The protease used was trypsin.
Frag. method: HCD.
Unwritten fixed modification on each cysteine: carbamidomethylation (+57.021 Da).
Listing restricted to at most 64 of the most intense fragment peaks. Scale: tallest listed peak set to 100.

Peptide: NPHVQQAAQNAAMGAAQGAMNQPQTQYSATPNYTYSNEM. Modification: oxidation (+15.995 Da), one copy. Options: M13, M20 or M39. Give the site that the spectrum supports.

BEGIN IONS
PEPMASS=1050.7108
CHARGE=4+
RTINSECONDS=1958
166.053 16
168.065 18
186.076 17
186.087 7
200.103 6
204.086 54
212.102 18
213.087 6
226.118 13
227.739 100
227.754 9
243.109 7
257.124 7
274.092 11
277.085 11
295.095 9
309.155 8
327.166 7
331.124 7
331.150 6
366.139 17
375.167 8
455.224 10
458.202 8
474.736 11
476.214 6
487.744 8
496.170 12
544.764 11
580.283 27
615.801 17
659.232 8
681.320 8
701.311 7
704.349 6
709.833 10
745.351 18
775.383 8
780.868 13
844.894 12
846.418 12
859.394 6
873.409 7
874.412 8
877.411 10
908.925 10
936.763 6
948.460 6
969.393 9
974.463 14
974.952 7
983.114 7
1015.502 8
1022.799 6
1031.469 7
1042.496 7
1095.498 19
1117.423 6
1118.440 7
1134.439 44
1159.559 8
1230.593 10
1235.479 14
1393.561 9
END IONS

M39 is the modified position, so the peptide reads NPHVQQAAQNAAMGAAQGAMNQPQTQYSATPNYTYSNEM[+15.9949]. Agreement with y(1) at 166.053, b(22)++ at 1095.498 and y(9) at 1134.439 is found for M39 but not for M20. The modification must be on M39, not on M13, to fit b(15)++ at 745.351, b(22)++ at 1095.498 and y(9) at 1134.439.

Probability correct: 0.99
Labelled peaks:
mz,ion
166.053,y(1)
295.095,y(2)
496.170,y(4)
659.232,y(5)
1134.439,y(9)
1235.479,y(10)
1393.561,y(12)
212.102,b(2)
704.349,b(6)
775.383,b(7)
846.418,b(8)
487.744,b(9)++
544.764,b(10)++
1159.559,b(11)
580.283,b(11)++
1230.593,b(12)
615.801,b(12)++
681.320,b(13)++
709.833,b(14)++
745.351,b(15)++
780.868,b(16)++
844.894,b(17)++
873.409,b(18)++
908.925,b(19)++
1031.469,b(21)++
1095.498,b(22)++
277.085,y(2)-H2O
331.150,b(3)-H2O
186.087,int NA
200.103,int QA
226.118,int QP
243.109,int QN
257.124,int QQ
309.155,int PQT-H2O
327.166,int PQT
331.124,int SNE
375.167,int PNY
455.224,int QPQT
476.214,int TPNY